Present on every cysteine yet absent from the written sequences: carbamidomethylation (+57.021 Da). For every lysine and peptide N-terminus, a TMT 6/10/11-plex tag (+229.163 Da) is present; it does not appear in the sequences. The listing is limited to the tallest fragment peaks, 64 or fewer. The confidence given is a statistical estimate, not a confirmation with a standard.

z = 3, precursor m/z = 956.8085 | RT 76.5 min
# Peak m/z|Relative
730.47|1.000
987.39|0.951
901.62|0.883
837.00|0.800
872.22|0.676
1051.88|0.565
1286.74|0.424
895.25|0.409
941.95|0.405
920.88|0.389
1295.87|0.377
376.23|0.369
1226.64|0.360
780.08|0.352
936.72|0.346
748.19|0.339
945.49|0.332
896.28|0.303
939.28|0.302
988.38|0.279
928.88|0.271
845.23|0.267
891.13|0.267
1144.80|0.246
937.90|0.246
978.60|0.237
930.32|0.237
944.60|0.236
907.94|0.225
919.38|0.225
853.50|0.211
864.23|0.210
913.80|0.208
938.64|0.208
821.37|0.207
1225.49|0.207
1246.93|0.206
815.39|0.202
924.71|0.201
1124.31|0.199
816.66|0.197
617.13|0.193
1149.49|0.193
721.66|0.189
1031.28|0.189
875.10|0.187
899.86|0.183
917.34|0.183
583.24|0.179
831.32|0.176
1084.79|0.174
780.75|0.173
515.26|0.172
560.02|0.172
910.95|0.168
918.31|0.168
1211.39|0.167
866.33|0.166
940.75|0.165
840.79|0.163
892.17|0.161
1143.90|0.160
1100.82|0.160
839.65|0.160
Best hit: STAEPEEICTLVIAETFPEDAGIF (60%)
Precursor neutral mass: 2867.404 Da
Peak identities: 748.19 y(7), 895.25 y(8) +F, 780.75 b(12)++, 837.00 b(13)++ +I, 872.22 b(14)++ +A, 987.39 b(16)++ +ET, 1295.87 b(22)++, 1286.74 b(22)-H2O++, 978.60 b(16)-H2O++ or y(9)-H2O

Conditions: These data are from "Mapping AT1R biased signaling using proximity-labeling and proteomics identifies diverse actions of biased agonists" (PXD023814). Organism(s): Homo sapiens. Recorded for this sample: material: cells (streptavidin-enriched proximity-labeled proteins); genotype: doxycycline-inducible AT1R-APEX overexpression; extract: biotin-streptavidin enrichment; method: TMT multiplexed labeling, Orbitrap. Digestion protease: trypsin. Dissociation method: CID. Fragments were measured at unit resolution, so match them within 0.5 m/z.